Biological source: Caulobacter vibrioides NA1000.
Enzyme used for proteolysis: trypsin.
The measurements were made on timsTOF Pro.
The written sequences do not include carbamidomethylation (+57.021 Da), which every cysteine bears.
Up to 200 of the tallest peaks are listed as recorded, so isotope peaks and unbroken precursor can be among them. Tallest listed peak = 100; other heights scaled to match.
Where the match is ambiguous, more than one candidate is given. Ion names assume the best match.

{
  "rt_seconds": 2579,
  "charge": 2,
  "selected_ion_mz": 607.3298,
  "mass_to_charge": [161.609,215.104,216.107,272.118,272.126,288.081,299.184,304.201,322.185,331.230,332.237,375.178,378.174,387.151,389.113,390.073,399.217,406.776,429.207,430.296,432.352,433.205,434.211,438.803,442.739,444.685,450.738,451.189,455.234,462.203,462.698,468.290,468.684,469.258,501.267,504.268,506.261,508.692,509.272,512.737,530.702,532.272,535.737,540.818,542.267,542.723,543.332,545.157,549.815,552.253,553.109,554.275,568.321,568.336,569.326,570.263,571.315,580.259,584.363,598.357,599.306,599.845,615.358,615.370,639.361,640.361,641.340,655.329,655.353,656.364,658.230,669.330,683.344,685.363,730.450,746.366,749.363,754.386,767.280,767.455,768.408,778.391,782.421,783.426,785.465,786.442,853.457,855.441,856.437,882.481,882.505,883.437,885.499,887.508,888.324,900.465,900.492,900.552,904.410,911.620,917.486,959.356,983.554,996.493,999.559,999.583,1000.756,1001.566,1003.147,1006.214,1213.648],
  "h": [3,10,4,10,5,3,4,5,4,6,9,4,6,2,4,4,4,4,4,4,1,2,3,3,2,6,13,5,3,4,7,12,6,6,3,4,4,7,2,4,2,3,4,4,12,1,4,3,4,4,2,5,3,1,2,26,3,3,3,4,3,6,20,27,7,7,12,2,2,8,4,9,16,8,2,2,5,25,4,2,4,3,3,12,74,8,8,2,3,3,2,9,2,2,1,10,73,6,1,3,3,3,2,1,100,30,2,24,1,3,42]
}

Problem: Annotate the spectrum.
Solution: 331.230 y3 +IAK, 468.290 y4 +H, 615.358 y5 +F, 785.465 y7 +GL, 900.492 y8 +D, 999.559 y9 +V, 549.815 y10++ +V, 215.104 b2 +DV, 599.306 b6, 746.366 b7 +F, 883.437 b8 +H, 996.493 b9 +I, 882.481 y8-H2O, 540.818 y10-H2O++, 433.205 b8-H2O++, 1213.648 precursor, 322.185 internal HIA, 469.258 internal FHIA, 216.107 b2 iso1

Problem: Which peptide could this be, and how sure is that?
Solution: DVVDGLFHIAK
Conf.: 0.99